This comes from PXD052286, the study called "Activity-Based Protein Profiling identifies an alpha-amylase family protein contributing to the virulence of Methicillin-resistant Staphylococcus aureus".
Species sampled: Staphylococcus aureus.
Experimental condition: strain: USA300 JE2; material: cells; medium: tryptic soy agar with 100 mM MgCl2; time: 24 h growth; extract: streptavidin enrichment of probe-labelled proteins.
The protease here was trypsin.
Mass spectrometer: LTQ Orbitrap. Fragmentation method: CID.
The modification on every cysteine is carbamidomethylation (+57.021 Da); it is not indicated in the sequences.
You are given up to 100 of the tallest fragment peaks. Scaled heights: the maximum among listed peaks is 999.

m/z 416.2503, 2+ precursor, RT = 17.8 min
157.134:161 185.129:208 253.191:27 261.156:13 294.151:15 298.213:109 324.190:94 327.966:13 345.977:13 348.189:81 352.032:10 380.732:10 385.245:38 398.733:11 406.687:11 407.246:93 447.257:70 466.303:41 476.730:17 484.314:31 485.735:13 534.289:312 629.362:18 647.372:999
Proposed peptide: AILSVSNK - 99%
PTMs: none
Monoisotopic mass: 830.4862 Da
Precursor mass error: -0.1 ppm
Order not shown by the fragments: N7-K8
Peak assignments: 647.372 -> y6, 534.289 -> y5, 185.129 -> b2, 157.134 -> a2, 298.213 -> b3, 324.190 -> y6++, 407.246 -> precursor-H2O++, 348.189 -> y3, 447.257 -> y4, 466.303 -> b5-H2O, 385.245 -> b4, 484.314 -> b5, 629.362 -> y6-H2O, 261.156 -> y2, 380.732 -> y7++